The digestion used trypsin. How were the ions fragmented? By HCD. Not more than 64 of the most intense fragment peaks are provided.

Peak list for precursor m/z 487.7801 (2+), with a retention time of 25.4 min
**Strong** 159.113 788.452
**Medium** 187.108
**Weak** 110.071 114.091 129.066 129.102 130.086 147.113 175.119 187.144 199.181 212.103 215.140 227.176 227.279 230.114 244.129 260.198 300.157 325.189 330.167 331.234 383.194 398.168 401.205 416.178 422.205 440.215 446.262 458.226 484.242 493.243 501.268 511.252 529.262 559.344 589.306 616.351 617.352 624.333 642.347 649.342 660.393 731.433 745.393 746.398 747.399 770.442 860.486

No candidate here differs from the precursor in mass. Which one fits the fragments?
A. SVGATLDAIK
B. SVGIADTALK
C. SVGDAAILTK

Result: A, SVGATLDAIK. Ion types: b and y; matched: 10 for A, 7 for B and 5 for C.

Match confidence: very high
Fragment ions:
- 129.066: int(GA)
- 129.102: y1-H2O
- 130.086: y1-NH3
- 147.113: y1
- 159.113: a2
- 187.108: b2
- 187.144: int(TL-CO)
- 212.103: int(GAT-H2O)
- 215.140: int(TL)
- 230.114: int(GAT)
- 244.129: b3
- 260.198: y2
- 300.157: int(LDA)
- 330.167: int(TLD)
- 331.234: y3
- 401.205: int(ATLD)
- 446.262: y4
- 559.344: y5
- 660.393: y6
- 731.433: y7
- 770.442: y8-H2O
- 788.452: y8